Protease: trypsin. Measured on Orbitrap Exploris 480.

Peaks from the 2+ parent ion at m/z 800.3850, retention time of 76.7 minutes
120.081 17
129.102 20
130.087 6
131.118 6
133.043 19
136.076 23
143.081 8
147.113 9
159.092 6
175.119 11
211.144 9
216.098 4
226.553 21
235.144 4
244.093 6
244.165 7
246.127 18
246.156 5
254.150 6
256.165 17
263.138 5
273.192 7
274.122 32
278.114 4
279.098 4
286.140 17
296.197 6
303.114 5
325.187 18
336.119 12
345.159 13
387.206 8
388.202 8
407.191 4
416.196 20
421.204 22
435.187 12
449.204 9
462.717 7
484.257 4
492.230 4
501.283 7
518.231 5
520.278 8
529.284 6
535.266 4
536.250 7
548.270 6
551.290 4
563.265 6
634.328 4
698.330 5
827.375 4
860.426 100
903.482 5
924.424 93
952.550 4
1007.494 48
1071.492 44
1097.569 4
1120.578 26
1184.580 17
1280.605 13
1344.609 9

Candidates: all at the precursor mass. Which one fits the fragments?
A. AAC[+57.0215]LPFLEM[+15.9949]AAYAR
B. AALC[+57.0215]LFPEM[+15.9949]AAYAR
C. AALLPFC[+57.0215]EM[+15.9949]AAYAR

AALC[+57.0215]LFPEM[+15.9949]AAYAR, candidate B.

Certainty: secure
Peak identities: 175.119 (y1), 246.156 (y2), 551.290 (y5), 698.330 (y6), 827.375 (y7), 924.424 (y8), 462.717 (y8^2), 1071.492 (y9), 536.250 (y9^2), 1184.580 (y10), 1344.609 (y11), 143.081 (b2), 256.165 (b3), 416.196 (b4), 529.284 (b5), 634.328 (y6-64), 860.426 (y8-64), 1007.494 (y9-64), 1120.578 (y10-64), 1280.605 (y11-64), 388.202 (a4), 501.283 (a5), 345.159 (internal-ALC[+57.0215]), 387.206 (internal-LC[+57.0215]L), 120.081 (imm. F), 133.043 (imm. C(cam)), 136.076 (imm. Y)